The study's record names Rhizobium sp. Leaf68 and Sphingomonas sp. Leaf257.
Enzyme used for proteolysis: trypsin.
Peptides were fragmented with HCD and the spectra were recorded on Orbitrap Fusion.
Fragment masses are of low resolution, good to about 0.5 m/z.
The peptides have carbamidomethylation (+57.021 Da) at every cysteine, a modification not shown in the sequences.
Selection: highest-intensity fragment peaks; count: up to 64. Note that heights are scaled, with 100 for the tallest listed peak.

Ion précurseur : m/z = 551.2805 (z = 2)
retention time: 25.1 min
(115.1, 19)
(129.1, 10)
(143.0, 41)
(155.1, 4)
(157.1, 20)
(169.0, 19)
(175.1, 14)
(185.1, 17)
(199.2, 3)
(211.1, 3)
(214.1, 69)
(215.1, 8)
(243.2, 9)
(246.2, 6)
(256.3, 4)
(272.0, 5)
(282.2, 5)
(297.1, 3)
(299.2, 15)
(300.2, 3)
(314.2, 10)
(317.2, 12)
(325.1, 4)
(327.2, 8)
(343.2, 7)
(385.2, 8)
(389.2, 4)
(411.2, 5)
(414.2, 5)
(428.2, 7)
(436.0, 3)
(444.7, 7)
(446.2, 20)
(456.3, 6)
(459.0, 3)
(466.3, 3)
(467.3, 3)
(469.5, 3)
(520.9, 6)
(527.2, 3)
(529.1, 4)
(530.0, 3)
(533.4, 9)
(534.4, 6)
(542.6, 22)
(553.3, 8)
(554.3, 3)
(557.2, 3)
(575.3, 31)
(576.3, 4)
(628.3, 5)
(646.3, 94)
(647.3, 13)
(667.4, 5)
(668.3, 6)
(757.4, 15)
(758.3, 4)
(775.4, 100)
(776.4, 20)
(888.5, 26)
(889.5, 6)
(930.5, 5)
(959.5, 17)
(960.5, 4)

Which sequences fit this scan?
AAALEAEEAAR, confident, 99%

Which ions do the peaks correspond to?
m/z 115.1: a2
m/z 143.0: b2
m/z 157.1: y1-H2O
m/z 175.1: y1
m/z 214.1: b3
m/z 246.2: y2
m/z 299.2: a4 or y3-H2O
m/z 317.2: y3
m/z 327.2: b4
m/z 444.7: y8++
m/z 446.2: y4
m/z 456.3: b5
m/z 527.2: b6
m/z 542.6: p-H2O++
m/z 557.2: y5-H2O
m/z 575.3: y5
m/z 576.3: y5 isotope
m/z 646.3: y6
m/z 647.3: y6 isotope
m/z 757.4: y7-H2O or a8
m/z 775.4: y7
m/z 776.4: y7 isotope
m/z 888.5: y8
m/z 889.5: y8 isotope
m/z 959.5: y9
m/z 960.5: y9 isotope

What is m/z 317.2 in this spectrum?
m/z 317.2 is y3: the last 3 residues (AAR), charge 1+.

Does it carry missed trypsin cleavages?
Zero.

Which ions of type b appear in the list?
b2, b3, b4, b5 and b6.

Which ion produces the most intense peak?
For m/z 775.4, the assignment is y7: the last 7 residues (EAEEAAR), charge 1+.